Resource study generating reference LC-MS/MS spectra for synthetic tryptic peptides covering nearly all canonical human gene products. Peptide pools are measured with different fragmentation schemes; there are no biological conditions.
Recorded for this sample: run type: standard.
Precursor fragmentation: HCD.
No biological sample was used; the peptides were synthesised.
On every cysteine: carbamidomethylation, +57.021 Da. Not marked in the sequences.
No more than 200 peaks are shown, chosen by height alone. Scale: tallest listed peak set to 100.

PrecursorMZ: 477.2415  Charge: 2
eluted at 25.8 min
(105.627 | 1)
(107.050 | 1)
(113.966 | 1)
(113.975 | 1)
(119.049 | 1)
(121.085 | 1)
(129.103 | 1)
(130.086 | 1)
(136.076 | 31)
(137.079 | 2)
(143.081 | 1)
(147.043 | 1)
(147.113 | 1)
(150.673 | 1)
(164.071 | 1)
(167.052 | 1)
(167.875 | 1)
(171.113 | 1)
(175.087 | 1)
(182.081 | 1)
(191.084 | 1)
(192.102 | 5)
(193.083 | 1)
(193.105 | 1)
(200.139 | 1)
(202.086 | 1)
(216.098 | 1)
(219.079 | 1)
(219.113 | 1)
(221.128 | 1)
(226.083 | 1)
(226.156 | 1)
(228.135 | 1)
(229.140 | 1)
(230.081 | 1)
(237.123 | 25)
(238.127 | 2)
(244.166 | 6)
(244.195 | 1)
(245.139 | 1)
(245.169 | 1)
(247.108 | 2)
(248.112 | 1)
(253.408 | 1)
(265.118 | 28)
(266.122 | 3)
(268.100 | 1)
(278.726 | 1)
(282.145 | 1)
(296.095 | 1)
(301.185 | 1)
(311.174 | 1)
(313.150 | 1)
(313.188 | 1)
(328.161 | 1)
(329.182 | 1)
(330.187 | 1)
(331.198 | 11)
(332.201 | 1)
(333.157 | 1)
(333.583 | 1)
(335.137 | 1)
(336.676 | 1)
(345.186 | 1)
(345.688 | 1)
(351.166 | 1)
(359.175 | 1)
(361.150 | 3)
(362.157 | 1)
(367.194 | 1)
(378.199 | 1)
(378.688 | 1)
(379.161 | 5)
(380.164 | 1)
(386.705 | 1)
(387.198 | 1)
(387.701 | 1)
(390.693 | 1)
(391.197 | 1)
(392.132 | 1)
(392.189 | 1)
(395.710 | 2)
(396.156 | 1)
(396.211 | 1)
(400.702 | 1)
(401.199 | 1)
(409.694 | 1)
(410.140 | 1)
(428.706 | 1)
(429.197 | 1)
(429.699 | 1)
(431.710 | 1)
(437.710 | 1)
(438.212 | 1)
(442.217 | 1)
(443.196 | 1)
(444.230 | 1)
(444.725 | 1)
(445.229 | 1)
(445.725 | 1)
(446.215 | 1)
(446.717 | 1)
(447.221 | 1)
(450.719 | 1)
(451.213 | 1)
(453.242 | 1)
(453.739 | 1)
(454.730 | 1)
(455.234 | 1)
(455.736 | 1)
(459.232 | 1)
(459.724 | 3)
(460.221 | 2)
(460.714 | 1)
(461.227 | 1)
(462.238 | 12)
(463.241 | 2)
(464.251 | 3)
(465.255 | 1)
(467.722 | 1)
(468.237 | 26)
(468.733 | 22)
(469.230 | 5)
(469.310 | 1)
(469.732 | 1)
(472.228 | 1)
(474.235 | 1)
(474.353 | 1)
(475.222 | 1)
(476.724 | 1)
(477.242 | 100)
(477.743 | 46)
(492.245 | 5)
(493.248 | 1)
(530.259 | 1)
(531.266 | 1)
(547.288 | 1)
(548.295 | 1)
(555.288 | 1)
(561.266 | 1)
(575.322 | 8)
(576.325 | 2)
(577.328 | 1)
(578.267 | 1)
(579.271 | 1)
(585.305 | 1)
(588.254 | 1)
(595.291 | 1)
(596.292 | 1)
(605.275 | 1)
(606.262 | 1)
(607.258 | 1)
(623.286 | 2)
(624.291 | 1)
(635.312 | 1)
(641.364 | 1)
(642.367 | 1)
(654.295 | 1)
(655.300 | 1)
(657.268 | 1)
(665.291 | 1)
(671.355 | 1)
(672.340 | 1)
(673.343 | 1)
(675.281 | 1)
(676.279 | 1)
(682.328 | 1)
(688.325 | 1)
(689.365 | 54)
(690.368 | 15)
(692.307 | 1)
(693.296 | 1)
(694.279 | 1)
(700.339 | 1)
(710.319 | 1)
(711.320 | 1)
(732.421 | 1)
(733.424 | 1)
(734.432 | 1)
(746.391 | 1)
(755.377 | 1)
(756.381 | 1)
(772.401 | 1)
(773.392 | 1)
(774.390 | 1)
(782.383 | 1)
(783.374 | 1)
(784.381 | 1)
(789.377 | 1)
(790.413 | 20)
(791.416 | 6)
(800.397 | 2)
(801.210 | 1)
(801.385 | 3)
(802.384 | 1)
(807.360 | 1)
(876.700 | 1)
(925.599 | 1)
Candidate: YTNLMSPK
Posterior probability: 0.99
Calculated mass: 952.4688 Da; Matched intensity: 88%; Bonds covered: 7 of 7; Measured neutral mass: 952.468 Da; Residues whose order the peaks leave open: none
Interpreted peaks: 477.242 is p^2; 689.365 is y6; 477.743 is p^2 M+1; 136.076 is Y immonium; 265.118 is b2; 468.237 is p-H2O^2; 237.123 is a2; 790.413 is y7; 690.368 is y6 M+1; 462.238 is y4; 331.198 is y3; 575.322 is y5; 791.416 is y7 M+1; 244.166 is y2; 379.161 is b3; 492.245 is b4; 361.150 is b3-H2O; 464.251 is a4; 266.122 is b2 M+1; 238.127 is a2 M+1; 463.241 is y4 M+1; 395.710 is y7^2; 247.108 is b2-H2O; 623.286 is b5; 460.221 is TNLM internal; 576.325 is y5 M+1; 137.079 is Y immonium M+1; 672.340 is y6-NH3; 772.401 is y7-H2O; 773.392 is y7-NH3; 332.201 is y3 M+1; 444.230 is y4-H2O; 345.186 is y6^2; 493.248 is b4 M+1; 147.113 is y1; 710.319 is b6; 380.164 is b3 M+1; 396.211 is y7^2 M+1; 329.182 is TNL internal; 606.262 is b5-NH3; 595.291 is a5; 245.169 is y2 M+1; 313.188 is y3-H2O; 693.296 is b6-NH3; 624.291 is b5 M+1; 465.255 is a4 M+1; 200.139 is NL-CO internal; 692.307 is b6-H2O; 228.135 is NL internal; 671.355 is y6-H2O; 605.275 is b5-H2O; 226.156 is y2-H2O; 387.198 is y7-NH3^2; 216.098 is TN internal; 345.688 is y6^2 M+1; 359.175 is NLM internal; 362.157 is b3-H2O M+1; 711.320 is b6 M+1; 475.222 is b4-NH3; 673.343 is y6-NH3 M+1; 474.235 is b4-H2O; 336.676 is y6-NH3^2; 129.103 is y1-H2O; 445.229 is y4-H2O M+1; 386.705 is y7-H2O^2; 774.390 is y7-NH3 M+1; 351.166 is a3; 682.328 is a6; 387.701 is y7-NH3^2 M+1; 248.112 is b2-H2O M+1; 130.086 is y1-NH3; 191.084 is MS-CO internal; 596.292 is a5 M+1; 330.187 is TNL internal M+1; 219.079 is MS internal; 577.328 is y5 M+2; 461.227 is TNLM internal M+1; 229.140 is NL internal M+1; 311.174 is TNL-H2O internal